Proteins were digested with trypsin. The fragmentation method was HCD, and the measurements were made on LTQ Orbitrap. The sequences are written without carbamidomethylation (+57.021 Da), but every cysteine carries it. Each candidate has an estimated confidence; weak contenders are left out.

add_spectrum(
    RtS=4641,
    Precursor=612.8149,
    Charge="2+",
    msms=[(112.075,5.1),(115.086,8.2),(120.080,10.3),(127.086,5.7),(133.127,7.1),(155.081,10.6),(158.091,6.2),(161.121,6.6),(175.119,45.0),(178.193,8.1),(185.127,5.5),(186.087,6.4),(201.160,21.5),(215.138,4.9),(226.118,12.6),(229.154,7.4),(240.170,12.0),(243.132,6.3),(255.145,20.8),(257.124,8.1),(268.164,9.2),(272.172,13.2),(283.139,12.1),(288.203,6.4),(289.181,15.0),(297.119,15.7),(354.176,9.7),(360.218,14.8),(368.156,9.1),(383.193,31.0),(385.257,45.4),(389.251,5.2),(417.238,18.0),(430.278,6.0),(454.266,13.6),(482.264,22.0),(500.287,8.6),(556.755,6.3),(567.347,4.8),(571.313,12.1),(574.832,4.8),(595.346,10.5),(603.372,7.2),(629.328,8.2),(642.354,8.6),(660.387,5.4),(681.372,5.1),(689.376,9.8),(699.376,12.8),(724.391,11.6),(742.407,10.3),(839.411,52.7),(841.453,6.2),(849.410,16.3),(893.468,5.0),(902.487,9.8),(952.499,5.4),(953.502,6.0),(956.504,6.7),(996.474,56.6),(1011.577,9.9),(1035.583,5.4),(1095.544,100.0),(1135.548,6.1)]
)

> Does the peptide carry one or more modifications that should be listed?
Yes, it has dimethylation on the N-terminus.

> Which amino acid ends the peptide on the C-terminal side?
It is arginine (R).

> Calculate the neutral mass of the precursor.
Evaluating 2 × (m/z − 1.00728) gives 1223.615 Da.

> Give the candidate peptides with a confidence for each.
[+28.0313]-TVFCMQLAAR
Match probability: 90%

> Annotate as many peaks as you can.
175.119 y1
430.278 y4
689.376 y6
849.410 y7
996.474 y8
1095.544 y9
229.154 b2
158.091 y1-NH3
201.160 a2
120.080 imm. F